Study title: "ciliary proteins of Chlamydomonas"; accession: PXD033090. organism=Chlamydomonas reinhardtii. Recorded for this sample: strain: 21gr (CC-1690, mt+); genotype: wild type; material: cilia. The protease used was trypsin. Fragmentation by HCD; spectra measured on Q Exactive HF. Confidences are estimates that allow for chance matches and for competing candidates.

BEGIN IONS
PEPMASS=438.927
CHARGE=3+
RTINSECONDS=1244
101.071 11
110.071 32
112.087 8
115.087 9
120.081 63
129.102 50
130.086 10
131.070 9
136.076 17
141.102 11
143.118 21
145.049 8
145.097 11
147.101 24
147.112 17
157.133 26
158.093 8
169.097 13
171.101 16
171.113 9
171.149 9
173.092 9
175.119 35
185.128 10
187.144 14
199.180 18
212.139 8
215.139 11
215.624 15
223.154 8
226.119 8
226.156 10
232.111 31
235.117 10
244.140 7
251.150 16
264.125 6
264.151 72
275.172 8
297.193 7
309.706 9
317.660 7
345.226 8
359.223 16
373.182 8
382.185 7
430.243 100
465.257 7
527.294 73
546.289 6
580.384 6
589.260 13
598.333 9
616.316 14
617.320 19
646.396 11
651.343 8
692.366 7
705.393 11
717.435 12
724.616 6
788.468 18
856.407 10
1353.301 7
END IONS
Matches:
1. KPHLGLAAPPGTR - 0.99
PTMs: none
Calculated mass: 1313.7568 Da
Bond coverage: 6 of 12
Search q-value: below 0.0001
Taxon: Chlamydomonas reinhardtii
Neutral mass: 1313.759 Da
Peak identities: 110.071 [imm(H)], 112.087 [imm(R-NH3)], 158.093 [y1-NH3], 175.119 [y1], 215.624 [y4^2], 226.156 [b2], 264.151 [y5^2], 359.223 [b7^2], 430.243 [y4], 527.294 [y5], 598.333 [y6], 646.396 [b6], 717.435 [b7], 788.468 [b8]